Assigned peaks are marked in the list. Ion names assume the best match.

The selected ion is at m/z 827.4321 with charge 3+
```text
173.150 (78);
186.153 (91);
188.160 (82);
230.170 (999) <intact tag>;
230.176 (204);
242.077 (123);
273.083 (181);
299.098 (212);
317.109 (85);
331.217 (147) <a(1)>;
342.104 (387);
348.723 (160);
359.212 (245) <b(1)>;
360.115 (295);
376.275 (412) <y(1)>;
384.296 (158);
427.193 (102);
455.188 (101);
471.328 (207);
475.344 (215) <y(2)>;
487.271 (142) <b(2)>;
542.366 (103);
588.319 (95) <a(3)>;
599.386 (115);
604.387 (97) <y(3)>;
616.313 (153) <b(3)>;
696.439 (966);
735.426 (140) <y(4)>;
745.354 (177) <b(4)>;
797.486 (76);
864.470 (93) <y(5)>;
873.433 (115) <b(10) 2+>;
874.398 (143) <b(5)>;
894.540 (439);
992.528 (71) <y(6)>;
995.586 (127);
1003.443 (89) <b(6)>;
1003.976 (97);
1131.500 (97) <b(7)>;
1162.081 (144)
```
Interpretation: [TMT6plex]-EQEEEEQK[TMT6plex]QEMEVK[TMT6plex]
Confidence: very high
Modifications: a TMT 6/10/11-plex tag on the N-terminus, a TMT 6/10/11-plex tag on K8 and a TMT 6/10/11-plex tag on K14; Formula: C96[13C]12H177N22[15N]3O38S; Backbone bonds with an ion: 13 of 13; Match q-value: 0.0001; Species: Homo sapiens; Precursor neutral mass: 2479.274 Da; Stretches of unproven order: none

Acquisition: This sample is of Homo sapiens origin. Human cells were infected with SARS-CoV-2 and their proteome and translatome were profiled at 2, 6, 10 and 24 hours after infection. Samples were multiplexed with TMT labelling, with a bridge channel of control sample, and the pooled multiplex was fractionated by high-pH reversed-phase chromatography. Experimental condition: run type: fraction series; material: cells; fraction: 1. The peptides come from proteins digested with trypsin. Precursors were fragmented using HCD; instrument: Q Exactive HF.